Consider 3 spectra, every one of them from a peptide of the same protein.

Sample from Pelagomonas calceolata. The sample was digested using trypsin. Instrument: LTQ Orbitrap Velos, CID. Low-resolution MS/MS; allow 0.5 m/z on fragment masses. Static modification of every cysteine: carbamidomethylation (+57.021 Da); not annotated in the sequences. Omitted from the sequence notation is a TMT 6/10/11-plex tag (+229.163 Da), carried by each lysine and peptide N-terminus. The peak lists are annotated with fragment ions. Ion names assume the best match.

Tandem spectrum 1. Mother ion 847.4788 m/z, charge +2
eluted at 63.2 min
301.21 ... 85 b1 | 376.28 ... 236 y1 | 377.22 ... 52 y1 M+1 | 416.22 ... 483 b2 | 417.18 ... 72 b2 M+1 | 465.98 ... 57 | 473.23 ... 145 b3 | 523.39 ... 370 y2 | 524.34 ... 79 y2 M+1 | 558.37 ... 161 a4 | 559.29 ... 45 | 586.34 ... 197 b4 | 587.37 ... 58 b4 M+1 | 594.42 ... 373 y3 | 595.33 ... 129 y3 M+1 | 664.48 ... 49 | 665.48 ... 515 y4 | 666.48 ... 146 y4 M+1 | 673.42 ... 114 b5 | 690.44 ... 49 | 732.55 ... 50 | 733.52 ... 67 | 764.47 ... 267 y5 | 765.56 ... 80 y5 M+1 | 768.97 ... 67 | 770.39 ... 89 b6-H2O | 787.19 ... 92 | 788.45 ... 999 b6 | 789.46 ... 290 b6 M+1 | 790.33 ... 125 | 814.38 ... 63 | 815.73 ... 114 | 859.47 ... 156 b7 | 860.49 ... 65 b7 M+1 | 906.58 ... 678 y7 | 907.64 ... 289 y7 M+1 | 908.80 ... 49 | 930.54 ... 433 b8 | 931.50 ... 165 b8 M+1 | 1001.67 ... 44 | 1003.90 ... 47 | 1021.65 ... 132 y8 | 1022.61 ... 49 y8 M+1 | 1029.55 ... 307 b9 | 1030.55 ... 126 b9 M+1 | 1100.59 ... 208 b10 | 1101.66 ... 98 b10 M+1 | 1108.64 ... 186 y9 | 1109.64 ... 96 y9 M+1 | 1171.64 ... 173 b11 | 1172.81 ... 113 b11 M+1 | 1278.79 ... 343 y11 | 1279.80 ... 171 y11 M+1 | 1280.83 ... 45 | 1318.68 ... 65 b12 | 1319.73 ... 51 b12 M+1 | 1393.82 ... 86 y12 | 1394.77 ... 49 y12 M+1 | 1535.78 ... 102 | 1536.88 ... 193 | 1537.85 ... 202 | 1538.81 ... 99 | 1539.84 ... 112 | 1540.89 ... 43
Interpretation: ADGLSDAAVAAFK [very high, 99%]

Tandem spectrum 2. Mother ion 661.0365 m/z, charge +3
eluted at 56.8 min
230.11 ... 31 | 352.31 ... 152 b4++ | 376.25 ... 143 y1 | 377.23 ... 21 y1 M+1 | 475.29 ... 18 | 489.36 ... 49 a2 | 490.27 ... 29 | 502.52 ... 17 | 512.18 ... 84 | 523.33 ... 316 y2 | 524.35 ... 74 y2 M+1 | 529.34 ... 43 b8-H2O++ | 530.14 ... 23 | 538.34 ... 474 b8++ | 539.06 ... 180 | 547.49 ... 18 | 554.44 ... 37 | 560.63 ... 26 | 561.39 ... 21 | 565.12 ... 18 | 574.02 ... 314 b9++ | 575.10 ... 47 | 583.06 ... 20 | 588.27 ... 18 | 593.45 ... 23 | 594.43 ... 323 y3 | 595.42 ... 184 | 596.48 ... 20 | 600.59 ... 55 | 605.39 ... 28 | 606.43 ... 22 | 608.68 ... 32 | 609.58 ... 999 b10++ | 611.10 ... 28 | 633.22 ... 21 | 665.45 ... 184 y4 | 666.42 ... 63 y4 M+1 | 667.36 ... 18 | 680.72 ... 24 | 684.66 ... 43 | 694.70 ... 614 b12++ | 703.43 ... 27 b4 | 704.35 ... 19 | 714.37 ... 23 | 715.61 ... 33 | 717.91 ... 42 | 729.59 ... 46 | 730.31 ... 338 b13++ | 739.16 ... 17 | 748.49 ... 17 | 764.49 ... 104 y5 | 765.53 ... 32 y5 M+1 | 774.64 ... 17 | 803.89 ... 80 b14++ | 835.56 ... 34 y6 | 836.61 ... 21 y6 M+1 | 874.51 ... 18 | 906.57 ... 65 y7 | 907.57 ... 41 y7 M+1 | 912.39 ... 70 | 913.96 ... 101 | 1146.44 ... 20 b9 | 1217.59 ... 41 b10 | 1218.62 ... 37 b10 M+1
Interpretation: MRADGLSDAAVAAFK [very high, 99%]

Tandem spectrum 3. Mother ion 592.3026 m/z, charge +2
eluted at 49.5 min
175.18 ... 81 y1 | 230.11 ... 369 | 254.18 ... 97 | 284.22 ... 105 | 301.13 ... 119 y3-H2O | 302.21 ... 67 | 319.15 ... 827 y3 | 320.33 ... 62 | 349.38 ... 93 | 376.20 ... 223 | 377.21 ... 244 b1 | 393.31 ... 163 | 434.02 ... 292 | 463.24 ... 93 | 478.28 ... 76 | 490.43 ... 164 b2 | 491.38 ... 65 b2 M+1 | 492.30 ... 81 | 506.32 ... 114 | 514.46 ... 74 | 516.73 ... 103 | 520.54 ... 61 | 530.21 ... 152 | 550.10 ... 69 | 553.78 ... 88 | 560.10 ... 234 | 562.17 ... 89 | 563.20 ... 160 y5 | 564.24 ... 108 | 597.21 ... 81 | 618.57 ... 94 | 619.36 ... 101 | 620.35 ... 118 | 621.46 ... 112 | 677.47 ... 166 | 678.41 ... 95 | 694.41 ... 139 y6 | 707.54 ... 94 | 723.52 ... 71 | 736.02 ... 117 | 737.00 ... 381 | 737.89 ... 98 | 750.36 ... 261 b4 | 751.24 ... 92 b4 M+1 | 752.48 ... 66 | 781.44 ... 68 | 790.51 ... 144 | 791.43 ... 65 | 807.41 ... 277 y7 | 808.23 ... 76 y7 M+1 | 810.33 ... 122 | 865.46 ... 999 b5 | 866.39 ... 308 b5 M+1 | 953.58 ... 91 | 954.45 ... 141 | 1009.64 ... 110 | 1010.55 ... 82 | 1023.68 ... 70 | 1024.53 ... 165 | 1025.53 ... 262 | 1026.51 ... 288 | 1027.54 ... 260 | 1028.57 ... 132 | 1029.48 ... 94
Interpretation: FLMEDGSR [very high, 99%]

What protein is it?
UTP--glucose-1-phosphate uridylyltransferase (PECAL_5P06530, A0A8J2STQ1).

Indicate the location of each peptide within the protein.
MRADGLSDAAVAAFK (12-26), ADGLSDAAVAAFK (14-26), FLMEDGSR (987-994).

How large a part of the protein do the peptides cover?
Covered residues: 23/1057 (2%).